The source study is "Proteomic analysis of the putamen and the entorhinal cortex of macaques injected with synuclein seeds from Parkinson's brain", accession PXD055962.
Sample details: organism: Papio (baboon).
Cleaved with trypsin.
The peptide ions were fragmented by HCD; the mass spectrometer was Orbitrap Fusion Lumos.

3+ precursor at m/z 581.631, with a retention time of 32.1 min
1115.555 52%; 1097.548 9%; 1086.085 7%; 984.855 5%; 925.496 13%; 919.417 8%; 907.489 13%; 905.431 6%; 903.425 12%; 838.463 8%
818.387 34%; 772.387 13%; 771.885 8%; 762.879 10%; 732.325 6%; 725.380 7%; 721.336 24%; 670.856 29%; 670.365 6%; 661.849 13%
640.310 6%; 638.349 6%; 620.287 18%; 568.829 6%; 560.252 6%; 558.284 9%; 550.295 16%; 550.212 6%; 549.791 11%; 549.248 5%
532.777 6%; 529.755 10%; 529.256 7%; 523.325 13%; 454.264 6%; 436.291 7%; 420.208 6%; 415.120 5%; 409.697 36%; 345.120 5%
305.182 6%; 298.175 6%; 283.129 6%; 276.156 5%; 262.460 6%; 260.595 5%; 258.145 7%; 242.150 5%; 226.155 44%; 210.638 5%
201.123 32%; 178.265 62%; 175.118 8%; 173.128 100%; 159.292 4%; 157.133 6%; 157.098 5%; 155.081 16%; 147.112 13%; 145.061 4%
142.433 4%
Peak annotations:
147.112 → y1 +K
305.182 → y3 +SA
420.208 → y4 +D
549.248 → y5 +E
620.287 → y6 +A
721.336 → y7 +T
818.387 → y8 +P
409.697 → y8²⁺
1115.555 → y11 +PLS
558.284 → y11²⁺
670.856 → y13²⁺ +PK
771.885 → y15²⁺ +SD
201.123 → b2 +SL
725.380 → b7
838.463 → b8 +L
925.496 → b9 +S
1097.548 → y11-H2O
661.849 → y13-H2O²⁺
762.879 → y15-H2O²⁺
907.489 → b9-H2O
173.128 → a2
226.155 → int(PK)
298.175 → int(PLS)
436.291 → int(PKPL)
523.325 → int(PKPLS)
772.387 → y15²⁺ M+1
Leading candidate: SLSDPKPLSPTAEDSAK, 0.99
Mods: none; Theoretical neutral mass: 1741.8734 Da; Share of listed intensity explained: 65%; Bond coverage: 12 of 16; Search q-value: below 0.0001; Measured neutral mass: 1741.871 Da; Order not fixed by the main ion series: S1-L2, S3-D4, P5-K6, S15-A16